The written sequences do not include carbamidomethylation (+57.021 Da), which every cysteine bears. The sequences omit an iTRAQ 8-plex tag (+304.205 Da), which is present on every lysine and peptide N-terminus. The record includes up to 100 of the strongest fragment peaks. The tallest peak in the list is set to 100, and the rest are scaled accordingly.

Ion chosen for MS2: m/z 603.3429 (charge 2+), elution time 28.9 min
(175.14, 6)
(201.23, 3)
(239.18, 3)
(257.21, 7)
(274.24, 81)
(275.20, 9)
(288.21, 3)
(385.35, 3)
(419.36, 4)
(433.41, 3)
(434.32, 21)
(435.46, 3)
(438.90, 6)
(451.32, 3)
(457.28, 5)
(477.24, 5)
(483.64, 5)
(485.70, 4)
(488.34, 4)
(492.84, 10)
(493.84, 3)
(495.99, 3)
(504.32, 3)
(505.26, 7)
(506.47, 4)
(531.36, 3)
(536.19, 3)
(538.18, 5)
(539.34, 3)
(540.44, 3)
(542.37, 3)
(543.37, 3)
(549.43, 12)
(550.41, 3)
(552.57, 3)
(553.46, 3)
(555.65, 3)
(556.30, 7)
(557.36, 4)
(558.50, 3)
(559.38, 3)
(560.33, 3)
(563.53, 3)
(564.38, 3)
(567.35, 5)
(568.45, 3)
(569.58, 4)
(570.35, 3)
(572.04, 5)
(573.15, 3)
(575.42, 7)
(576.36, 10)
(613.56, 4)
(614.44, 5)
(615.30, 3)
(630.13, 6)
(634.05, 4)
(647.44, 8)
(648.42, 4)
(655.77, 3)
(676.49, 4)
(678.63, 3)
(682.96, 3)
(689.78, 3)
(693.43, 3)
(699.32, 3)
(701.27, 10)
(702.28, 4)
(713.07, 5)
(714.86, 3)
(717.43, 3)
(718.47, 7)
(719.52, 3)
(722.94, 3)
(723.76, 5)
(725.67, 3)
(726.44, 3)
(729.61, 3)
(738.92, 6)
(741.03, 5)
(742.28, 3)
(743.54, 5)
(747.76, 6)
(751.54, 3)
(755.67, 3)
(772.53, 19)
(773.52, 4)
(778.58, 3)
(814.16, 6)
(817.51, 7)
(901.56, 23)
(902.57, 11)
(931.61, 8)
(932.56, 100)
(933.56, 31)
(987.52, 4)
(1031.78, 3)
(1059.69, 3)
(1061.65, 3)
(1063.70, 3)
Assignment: EAAAAVDVR
Posterior probability: 99%
Other contenders: none in contention
Modifications: only the fixed ones | Molecular formula: C44[13C]7H88N15[15N]O17 | Matched intensity: 50% | Cleavages seen: 8 of 8 | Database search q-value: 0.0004 | Neutral mass: 1204.671 Da
Matched peaks: 175.14 y1; 257.21 y2-NH3; 274.24 y2; 434.32 b1; 435.46 b1 isotope; 488.34 y4; 505.26 b2; 542.37 y5-NH3; 559.38 y5; 576.36 b3; 647.44 b4; 648.42 b4 isotope; 701.27 y7; 702.28 y7 isotope; 718.47 b5; 719.52 b5 isotope; 772.53 y8; 773.52 y8 isotope; 817.51 b6; 932.56 b7; 933.56 b7 isotope

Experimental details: Biological source: Rattus rattus. Recorded for this sample: material: INS-1E insulinoma cells; strain: INS-1E. Proteins were cut into peptides with trypsin. MS2 spectra: CID, acquired on LTQ Orbitrap Velos. Fragments were measured at unit resolution, so match them within 0.5 m/z.